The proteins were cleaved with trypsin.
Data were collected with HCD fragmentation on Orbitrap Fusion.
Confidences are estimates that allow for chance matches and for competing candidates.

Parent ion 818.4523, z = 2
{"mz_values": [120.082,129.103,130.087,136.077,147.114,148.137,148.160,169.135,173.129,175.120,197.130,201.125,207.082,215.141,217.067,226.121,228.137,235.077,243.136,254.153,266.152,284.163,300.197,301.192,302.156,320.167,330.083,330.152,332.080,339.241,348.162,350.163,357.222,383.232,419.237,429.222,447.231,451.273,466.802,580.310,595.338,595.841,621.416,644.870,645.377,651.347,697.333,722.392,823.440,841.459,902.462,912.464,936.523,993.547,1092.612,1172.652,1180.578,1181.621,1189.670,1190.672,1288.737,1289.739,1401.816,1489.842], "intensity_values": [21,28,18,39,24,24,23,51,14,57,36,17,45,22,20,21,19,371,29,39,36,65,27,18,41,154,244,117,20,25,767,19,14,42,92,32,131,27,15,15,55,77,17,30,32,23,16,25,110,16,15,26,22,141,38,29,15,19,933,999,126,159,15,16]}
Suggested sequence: M(+15.99)SIVPVGITAAEYLR (confidence 0.99)
Elemental formula: C73H122N18O22S | Monoisotopic mass: 1634.8702 Da | Precursor mass error: +12.1 ppm | Matched intensity: 86% | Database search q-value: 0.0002 | Precursor neutral mass: 1634.890 Da
Peak labels: y1 (175.120), y3 (451.273), y4 (580.310), y5 (651.347), y6 (722.392), y7 (823.440), y8 (936.523), y9 (993.547), y10 (1092.612), y11 (1189.670), y11^2 (595.338), y12 (1288.737), y12^2 (644.870), y13 (1401.816), b2 (235.077), b3 (348.162), b4 (447.231), y11-NH3 (1172.652), b2-H2O (217.067), b3-CH4SO (284.163), b3-H2O (330.152), b4-CH4SO (383.232), b4-H2O (429.222), a2 (207.082), a3 (320.167), a4 (419.237), int. VP-CO (169.135), int. SI-CO (173.129), int. VP (197.130), int. SI (201.125), int. IT (215.141), int. PVG (254.153), int. SIV (300.197), Y immonium (136.077), y11^2 iso1 (595.841), y12^2 iso1 (645.377), y11 iso1 (1190.672), y12 iso1 (1289.739)